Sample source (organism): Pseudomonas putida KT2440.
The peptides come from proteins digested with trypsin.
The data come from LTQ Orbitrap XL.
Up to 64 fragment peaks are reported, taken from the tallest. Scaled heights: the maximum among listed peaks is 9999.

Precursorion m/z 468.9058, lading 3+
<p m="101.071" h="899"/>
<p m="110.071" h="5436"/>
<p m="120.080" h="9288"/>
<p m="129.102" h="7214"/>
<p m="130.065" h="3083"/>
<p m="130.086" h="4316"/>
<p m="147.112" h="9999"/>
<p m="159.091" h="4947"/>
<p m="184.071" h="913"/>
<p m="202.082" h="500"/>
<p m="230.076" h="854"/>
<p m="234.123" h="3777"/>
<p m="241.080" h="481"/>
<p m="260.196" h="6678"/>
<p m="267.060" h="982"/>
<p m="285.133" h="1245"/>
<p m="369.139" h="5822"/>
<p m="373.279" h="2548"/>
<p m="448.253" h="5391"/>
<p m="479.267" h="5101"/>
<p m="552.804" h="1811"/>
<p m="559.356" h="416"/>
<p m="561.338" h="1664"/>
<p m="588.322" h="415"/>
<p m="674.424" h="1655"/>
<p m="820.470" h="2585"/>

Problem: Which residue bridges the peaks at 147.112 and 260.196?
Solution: The separation is 113.084, consistent with leucine or isoleucine (L/I) at residue mass 113.084.

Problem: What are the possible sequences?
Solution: NDAFHFNWLLK 0.99

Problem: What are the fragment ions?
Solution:
147.11  y_1
120.08  imm(F)
129.10  y_1-H2O
260.20  y_2
110.07  imm(H)
479.27  y_7^2
159.09  imm(W)
130.09  y_1-NH3
820.47  y_6
373.28  y_3
552.80  y_8^2
285.13  internal-FH
230.08  b_2
202.08  a_2
559.36  y_4
588.32  y_9^2

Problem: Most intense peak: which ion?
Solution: The peak at m/z 147.112 belongs to y_1, i.e. the last residue (K), charge 1+.

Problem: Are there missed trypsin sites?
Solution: No missed cleavages.